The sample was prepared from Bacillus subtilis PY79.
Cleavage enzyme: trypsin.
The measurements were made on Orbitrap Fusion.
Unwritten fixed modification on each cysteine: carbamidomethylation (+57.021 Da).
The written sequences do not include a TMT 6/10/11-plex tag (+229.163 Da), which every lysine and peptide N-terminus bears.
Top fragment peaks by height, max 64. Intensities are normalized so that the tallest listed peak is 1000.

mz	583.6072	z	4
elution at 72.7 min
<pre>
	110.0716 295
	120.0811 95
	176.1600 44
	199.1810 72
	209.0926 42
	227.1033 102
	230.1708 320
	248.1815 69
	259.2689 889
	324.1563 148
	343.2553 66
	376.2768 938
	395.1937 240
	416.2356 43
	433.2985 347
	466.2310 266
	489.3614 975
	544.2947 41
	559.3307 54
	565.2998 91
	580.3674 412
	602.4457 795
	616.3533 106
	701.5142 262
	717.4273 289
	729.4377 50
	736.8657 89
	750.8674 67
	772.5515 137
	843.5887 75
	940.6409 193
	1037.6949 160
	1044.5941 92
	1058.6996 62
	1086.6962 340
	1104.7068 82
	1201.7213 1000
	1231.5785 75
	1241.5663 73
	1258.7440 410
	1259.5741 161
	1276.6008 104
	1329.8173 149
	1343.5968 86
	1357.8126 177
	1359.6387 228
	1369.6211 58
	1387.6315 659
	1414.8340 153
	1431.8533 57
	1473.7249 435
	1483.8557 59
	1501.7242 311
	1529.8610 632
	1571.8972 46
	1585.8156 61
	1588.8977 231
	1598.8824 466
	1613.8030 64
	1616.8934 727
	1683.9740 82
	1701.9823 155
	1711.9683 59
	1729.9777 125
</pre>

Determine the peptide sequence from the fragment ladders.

The uncharged mass of the precursor at m/z 583.6072 (4+) is 2330.400 Da.

For the y series, read from the C-terminus and start from water plus a proton (19.018):
y1 376.2768: +357.2590 = K(+229.16)
y2 489.3614: +113.0846 = L/I
y3 602.4457: +113.0843 = L/I
Final y -> MH+: 1728.96 = a stretch that the mass alone does not identify

From a start of one proton (1.007), the b ions read from the N-terminal end:
b1 343.2553: +342.2480 = L/I with the terminal +229.16
b3 559.3307: +216.0754 = tentatively D + T, or E + S, order unknown
b4 616.3533: +57.0226 = G
b5 729.4377: +113.0844 = L/I
b6 1086.6962: +357.2585 = K(+229.16)
b7 1201.7213: +115.0251 = maybe D
b8 1258.7440: +57.0227 = G
b9 1357.8126: +99.0686 = V
b10 1414.8340: +57.0214 = G
b11 1529.8610: +115.0270 = maybe D
b12 1616.8934: +87.0324 = S
b13 1729.9777: +113.0843 = L/I
Final b -> MH+ less water: 583.42 = a stretch that the mass alone does not identify

Result: L[216.0754]GLK[115.0251]GVG[115.0270]SLLLK, incomplete where a mass is shown. Any L could be I.

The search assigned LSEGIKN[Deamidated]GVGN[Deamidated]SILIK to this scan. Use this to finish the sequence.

SE accounts for the 216.0754 gap (calc. 216.075).
N[Deamidated] accounts for the 115.0251 gap (calc. 115.027).
N[Deamidated] accounts for the 115.0270 gap (calc. 115.027).
Calculated mass 2330.403 Da; observed 2330.400 Da.

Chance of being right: 98%
Marked peaks: tag ion = 230.1708 | b1 = 343.2553 | y1 = 376.2768 | y2 = 489.3614 | b3 = 559.3307 | y3 = 602.4457 | b4 = 616.3533 | b5 = 729.4377 | a6 = 1058.6996 | b6 = 1086.6962 | b7 = 1201.7213 | b8 = 1258.7440 | a9 = 1329.8173 | b9 = 1357.8126 | b10 = 1414.8340 | b11 = 1529.8610 | a12 = 1588.8977 | b12-H2O = 1598.8824 | b12 = 1616.8934 | a13 = 1701.9823 | b13-H2O = 1711.9683 | b13 = 1729.9777